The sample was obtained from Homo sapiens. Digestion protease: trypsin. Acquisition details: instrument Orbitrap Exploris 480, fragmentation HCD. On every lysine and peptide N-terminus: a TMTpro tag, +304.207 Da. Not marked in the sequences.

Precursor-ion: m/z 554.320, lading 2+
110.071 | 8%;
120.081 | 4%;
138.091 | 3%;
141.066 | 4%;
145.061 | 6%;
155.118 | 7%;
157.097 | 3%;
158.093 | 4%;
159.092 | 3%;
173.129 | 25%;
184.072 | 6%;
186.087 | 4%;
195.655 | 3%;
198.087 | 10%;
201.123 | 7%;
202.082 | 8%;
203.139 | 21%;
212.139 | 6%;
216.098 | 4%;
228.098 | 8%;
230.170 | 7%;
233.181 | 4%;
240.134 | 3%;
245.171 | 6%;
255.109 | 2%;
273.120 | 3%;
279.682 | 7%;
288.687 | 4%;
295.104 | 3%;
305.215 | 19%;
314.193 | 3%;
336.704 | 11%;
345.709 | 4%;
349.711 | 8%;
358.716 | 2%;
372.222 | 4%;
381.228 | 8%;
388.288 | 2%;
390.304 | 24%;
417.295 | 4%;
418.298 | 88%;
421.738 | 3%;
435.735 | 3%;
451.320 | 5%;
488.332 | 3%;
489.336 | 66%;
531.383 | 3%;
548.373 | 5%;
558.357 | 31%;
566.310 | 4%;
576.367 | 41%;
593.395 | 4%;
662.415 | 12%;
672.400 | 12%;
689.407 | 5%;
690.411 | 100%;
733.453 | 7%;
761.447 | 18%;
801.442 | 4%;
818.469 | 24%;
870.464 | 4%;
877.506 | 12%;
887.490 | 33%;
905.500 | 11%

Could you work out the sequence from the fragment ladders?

A neutral mass of 1106.625 Da follows from the precursor at m/z 554.320 with charge 2+.

b ions in order from the N-terminus, measured from a proton (1.007):
b1 418.298: +417.291 = L/I with the terminal +304.21
b2 489.336: +71.038 = A
b3 576.367: +87.031 = S
b4 690.411: +114.044 = N
b5 761.447: +71.036 = A
b6 818.469: +57.022 = G
b7 905.500: +87.031 = S
Taking water and the last b ion from MH+ leaves 184.12 = a mass that would fit A + L/I

Partial sequence: LASNAGS[184.12]. Each L may be isoleucine.

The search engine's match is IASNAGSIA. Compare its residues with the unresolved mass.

IA weighs 184.121, for the gap of 184.12.
The peptide's calculated mass is 1106.626 Da.

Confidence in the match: 99%
Fragment assignments: int. GS (145.061), int. NA-CO (158.093), int. SI-CO (173.129), int. SN-H2O (184.072), int. NA (186.087), int. AGS-H2O (198.087), int. SI (201.123), int. SN (202.082), y2 (203.139), int. AGS (216.098), int. ASN-H2O (255.109), int. ASN (273.120), cleaved tag (305.215), a1 (390.304), b1 (418.298), b2 (489.336), a3 (548.373), b3-H2O (558.357), b3 (576.367), a4 (662.415), b4-H2O (672.400), b4 (690.411), a5 (733.453), b5 (761.447), b6-NH3 (801.442), b6 (818.469), a7 (877.506), b7-H2O (887.490), b7 (905.500)